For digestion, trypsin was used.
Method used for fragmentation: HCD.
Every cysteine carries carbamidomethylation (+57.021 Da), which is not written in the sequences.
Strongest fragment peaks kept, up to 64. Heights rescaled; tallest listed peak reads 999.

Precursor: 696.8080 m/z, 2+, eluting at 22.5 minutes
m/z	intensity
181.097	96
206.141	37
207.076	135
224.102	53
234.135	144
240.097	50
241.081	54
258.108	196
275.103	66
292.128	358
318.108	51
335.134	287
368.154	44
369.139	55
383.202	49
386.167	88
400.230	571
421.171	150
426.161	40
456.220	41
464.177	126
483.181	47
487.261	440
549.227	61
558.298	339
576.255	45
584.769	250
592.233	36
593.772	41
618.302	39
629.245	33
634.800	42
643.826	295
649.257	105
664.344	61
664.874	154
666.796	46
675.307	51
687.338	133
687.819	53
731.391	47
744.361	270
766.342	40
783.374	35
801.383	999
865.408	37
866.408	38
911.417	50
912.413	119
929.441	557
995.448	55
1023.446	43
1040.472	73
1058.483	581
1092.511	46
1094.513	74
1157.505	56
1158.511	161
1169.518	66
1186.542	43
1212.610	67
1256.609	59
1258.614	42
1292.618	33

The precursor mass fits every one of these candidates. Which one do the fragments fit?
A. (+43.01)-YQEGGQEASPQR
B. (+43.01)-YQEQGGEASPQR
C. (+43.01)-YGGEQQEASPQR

B - (+43.01)-YQEQGGEASPQR. Matches (b and y ions) = 11 for A, 15 for B and 7 for C.

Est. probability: 99%
Peak assignments:
- 207.076: b_1
- 240.097: internal QE-H2O
- 258.108: internal QE
- 318.108: b_2-NH3
- 335.134: b_2
- 368.154: internal QEQ-H2O
- 383.202: y_3-NH3
- 386.167: internal QEQ
- 400.230: y_3
- 456.220: y_9-H2O²⁺
- 464.177: b_3
- 487.261: y_4
- 558.298: y_5
- 584.769: y_11-H2O²⁺
- 592.233: b_4
- 593.772: y_11²⁺
- 649.257: b_5
- 687.338: y_6
- 744.361: y_7
- 783.374: y_8-H2O
- 801.383: y_8
- 912.413: y_9-NH3
- 929.441: y_9
- 1040.472: y_10-H2O
- 1058.483: y_10
- 1169.518: y_11-NH3
- 1186.542: y_11